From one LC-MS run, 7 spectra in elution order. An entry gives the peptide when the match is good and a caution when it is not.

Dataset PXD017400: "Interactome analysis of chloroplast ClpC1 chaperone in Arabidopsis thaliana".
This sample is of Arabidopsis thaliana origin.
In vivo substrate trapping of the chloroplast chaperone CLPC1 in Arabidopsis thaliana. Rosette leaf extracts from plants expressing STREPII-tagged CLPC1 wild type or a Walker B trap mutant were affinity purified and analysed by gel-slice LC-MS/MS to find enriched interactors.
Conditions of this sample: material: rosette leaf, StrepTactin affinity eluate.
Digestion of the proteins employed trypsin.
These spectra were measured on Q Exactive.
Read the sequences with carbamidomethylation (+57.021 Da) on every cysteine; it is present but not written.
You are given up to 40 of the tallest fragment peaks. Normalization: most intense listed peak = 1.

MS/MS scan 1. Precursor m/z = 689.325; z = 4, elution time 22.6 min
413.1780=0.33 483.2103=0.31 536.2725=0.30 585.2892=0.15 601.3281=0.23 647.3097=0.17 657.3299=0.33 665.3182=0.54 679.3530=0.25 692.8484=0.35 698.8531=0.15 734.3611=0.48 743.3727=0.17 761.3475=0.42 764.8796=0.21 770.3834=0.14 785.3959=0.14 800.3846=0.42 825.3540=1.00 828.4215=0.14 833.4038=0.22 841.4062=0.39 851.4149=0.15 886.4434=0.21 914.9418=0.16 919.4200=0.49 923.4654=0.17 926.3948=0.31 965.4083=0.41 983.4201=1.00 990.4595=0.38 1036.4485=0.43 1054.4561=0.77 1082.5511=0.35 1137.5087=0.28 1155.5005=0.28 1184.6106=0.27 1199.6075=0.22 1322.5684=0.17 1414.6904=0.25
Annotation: 825.3540 [y(6)]; 983.4201 [y(8)]; 1054.4561 [y(9)]; 665.3182 [y(5)]; 919.4200 [y(8)-CH4SO]; 1036.4485 [y(9)-H2O]; 761.3475 [y(6)-CH4SO]; 800.3846 [b(15)^2+]; 965.4083 [y(8)-H2O]; 990.4595 [y(9)-CH4SO]; 413.1780 [y(6)^2+]; 926.3948 [y(7)]; 483.2103 [y(8)-H2O^2+]; 536.2725 [y(4)]; 1155.5005 [y(10)]; 1137.5087 [y(10)-H2O]; 1414.6904 [b(13)]; 764.8796 [b(14)^2+]; 886.4434 [b(17)^2+]; 1322.5684 [y(12)-H2O]; 647.3097 [y(5)-H2O]; 914.9418 [b(18)^2+]; 698.8531 [b(13)-H2O^2+]
Best match: SQAETGEIKGHYLNATAGTCEEM(+15.99)IK
Reliability: 45%
Could also be: SQAETGEIKGHYLNATAGTCEEM(+15.99)LK [45%]
Leucine and isoleucine cannot be told apart here.
Measured neutral mass: 2753.271 Da

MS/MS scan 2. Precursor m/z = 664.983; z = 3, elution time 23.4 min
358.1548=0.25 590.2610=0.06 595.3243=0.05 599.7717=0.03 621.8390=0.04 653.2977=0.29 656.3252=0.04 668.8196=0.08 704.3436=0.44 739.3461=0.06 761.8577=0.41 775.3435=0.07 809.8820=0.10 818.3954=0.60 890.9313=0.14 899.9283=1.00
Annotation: 899.9283 [y(15)^2+]; 818.3954 [y(14)^2+]; 761.8577 [y(13)^2+]; 358.1548 [b(3)]; 890.9313 [y(15)-H2O^2+]; 809.8820 [y(14)-NH3^2+]; 739.3461 [b(7)-H2O]; 656.3252 [b(6)]
Best match: GHYLNATPGTCEEM(+15.99)IKR
Reliability: 90%
Measured neutral mass: 1991.927 Da

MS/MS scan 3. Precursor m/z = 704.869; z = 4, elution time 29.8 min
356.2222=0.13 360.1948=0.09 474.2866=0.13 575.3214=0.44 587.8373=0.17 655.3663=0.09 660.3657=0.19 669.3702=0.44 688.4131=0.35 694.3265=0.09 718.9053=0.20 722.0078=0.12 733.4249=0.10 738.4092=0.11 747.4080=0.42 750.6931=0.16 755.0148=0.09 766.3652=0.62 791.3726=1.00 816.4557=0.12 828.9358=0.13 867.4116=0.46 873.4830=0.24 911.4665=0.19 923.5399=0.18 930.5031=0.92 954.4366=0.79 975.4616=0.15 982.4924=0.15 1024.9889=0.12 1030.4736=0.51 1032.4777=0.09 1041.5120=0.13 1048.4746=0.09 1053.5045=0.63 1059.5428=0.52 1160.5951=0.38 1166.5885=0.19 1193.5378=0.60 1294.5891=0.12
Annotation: 930.5031 [y(9)]; 1059.5428 [y(10)]; 575.3214 [y(5)]; 669.3702 [b(13)^2+]; 747.4080 [b(15)^2+]; 1160.5951 [y(11)]; 873.4830 [y(8)]; 718.9053 [b(14)^2+]; 660.3657 [b(13)-H2O^2+]; 923.5399 [b(9)]; 587.8373 [b(12)^2+]; 982.4924 [y(19)-NH3^2+]; 1041.5120 [y(10)-H2O]; 828.9358 [b(16)^2+]; 816.4557 [y(7)]; 738.4092 [b(15)-H2O^2+]
Best match: HTVSKLIGSPPGYVGYTEGGQLTEAVR
Reliability: 90%
Measured neutral mass: 2815.447 Da

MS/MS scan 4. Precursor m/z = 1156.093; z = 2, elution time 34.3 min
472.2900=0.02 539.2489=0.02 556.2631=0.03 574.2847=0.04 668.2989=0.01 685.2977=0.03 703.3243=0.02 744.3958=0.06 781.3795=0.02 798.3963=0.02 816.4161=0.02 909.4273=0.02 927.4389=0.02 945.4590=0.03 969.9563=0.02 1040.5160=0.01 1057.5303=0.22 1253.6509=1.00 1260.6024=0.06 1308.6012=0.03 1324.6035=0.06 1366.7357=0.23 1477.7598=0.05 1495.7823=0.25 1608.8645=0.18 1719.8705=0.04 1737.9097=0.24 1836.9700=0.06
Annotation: 1253.6509 [y(12)]; 1495.7823 [y(14)]; 1737.9097 [y(16)]; 1366.7357 [y(13)]; 1057.5303 [y(10)]; 1608.8645 [y(15)]; 744.3958 [y(7)]; 1836.9700 [y(17)]; 1477.7598 [y(14)-H2O]; 574.2847 [b(6)]; 945.4590 [b(9)]; 927.4389 [b(9)-H2O]; 798.3963 [b(8)-H2O]; 703.3243 [b(7)]; 816.4161 [b(8)]; 472.2900 [y(4)]; 1040.5160 [b(10)-H2O]
Best match: STATNVEIELPVPTDASNPTVR
Reliability: 90%
Measured neutral mass: 2310.171 Da

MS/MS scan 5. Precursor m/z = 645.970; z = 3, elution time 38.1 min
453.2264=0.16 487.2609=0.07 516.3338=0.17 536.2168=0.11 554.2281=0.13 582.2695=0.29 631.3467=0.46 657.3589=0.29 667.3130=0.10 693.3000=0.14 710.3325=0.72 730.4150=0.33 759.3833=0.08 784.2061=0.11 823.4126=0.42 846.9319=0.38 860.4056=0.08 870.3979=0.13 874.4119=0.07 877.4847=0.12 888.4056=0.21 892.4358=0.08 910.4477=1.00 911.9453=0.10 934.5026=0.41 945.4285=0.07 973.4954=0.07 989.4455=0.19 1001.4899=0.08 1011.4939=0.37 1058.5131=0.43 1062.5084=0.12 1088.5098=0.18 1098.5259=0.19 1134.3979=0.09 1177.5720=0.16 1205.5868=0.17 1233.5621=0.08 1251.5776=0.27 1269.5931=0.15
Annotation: 910.4477 [y(7)]; 710.3325 [y(5)]; 823.4126 [y(6)]; 1011.4939 [y(8)]; 582.2695 [y(4)]; 1251.5776 [y(11)-H2O]; 1098.5259 [y(9)]; 453.2264 [y(3)]; 1269.5931 [y(11)]; 693.3000 [y(5)-NH3]; 554.2281 [b(5)]; 536.2168 [b(5)-H2O]; 667.3130 [b(6)]; 892.4358 [y(7)-H2O]
Best match: M(+15.99)ASTFIGNSTSIQEMFR
Reliability: 99%
Measured neutral mass: 1934.888 Da

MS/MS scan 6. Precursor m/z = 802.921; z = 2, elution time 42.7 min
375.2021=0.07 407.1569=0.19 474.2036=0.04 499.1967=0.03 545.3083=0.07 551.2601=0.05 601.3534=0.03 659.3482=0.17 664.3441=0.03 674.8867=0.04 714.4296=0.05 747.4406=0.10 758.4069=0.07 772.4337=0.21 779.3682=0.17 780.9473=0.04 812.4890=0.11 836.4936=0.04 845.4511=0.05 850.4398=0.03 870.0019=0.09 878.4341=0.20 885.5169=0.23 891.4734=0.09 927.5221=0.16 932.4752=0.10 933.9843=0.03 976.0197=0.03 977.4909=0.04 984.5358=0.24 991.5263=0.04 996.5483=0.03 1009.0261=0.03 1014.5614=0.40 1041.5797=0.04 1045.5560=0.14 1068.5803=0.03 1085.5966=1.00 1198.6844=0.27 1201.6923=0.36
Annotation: 1085.5966 [y(10)]; 1014.5614 [y(9)]; 1198.6844 [y(11)]; 885.5169 [y(8)]; 772.4337 [y(7)]; 407.1569 [b(3)]; 659.3482 [y(6)]; 545.3083 [y(5)]; 375.2021 [y(3)]; 1068.5803 [y(10)-NH3]; 996.5483 [y(9)-H2O]
Best match: YDQIAELLNGIAER
Reliability: 99%
Measured neutral mass: 1603.827 Da

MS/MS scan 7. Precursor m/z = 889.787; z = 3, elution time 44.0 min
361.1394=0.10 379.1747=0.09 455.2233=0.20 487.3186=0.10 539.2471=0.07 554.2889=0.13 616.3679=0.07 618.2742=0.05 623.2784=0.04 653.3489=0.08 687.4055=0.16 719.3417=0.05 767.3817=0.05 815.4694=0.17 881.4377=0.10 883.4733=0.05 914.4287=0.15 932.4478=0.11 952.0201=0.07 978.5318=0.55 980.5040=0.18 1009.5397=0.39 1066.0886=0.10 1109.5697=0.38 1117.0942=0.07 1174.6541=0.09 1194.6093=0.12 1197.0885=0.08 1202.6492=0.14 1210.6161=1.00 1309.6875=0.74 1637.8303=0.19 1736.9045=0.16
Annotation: 1210.6161 [y(10)]; 1309.6875 [y(11)]; 978.5318 [y(8)]; 1109.5697 [y(9)]; 815.4694 [y(7)]; 687.4055 [y(6)]; 914.4287 [b(8)-H2O]; 932.4478 [b(8)]; 653.3489 [PELDVV internal]; 616.3679 [y(5)]
Best match: NTYPELDVVGGNVVTMYQAENLIK
Reliability: 90%
Measured neutral mass: 2666.339 Da